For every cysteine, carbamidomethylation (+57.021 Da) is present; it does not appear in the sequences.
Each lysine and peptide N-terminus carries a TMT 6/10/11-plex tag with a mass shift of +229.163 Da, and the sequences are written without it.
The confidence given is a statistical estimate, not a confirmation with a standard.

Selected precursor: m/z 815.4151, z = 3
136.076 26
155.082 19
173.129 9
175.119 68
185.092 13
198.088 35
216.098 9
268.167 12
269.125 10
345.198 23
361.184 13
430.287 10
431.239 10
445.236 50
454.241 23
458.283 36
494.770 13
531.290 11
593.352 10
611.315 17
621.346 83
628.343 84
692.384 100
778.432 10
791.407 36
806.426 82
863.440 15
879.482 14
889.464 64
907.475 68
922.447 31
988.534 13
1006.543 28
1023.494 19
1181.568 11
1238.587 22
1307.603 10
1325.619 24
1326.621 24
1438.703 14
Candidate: DLYANTVLSGGTTMYPGIADR (99%)
Mods: only the fixed ones; Share of listed intensity explained: 88%; Measured neutral mass: 2443.223 Da; Order not fixed by the main ion series: G11-T12, G17-I18, A19-D20
Identified fragments: [(136.076, "Imm-Y"), (155.082, "internal PG"), (175.119, "y1"), (198.088, "internal NT-H2O"), (216.098, "internal NT"), (268.167, "internal PGI"), (345.198, "b1"), (361.184, "y3"), (430.287, "a2"), (458.283, "b2"), (531.290, "y5"), (593.352, "a3"), (611.315, "y6-NH3"), (621.346, "b3"), (628.343, "y6"), (692.384, "b4"), (778.432, "a5"), (791.407, "y7"), (806.426, "b5"), (879.482, "a6"), (889.464, "b6-H2O"), (907.475, "b6"), (922.447, "y8"), (988.534, "b7-H2O"), (1006.543, "b7"), (1023.494, "y9"), (1181.568, "y11"), (1238.587, "y12"), (1307.603, "y13-H2O"), (1325.619, "y13"), (1326.621, "y13 M+1"), (1438.703, "y14")]

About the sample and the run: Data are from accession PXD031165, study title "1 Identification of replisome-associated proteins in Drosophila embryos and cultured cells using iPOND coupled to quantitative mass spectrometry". Organism of origin: Drosophila melanogaster. enzyme=trypsin. Ion dissociation was performed by HCD.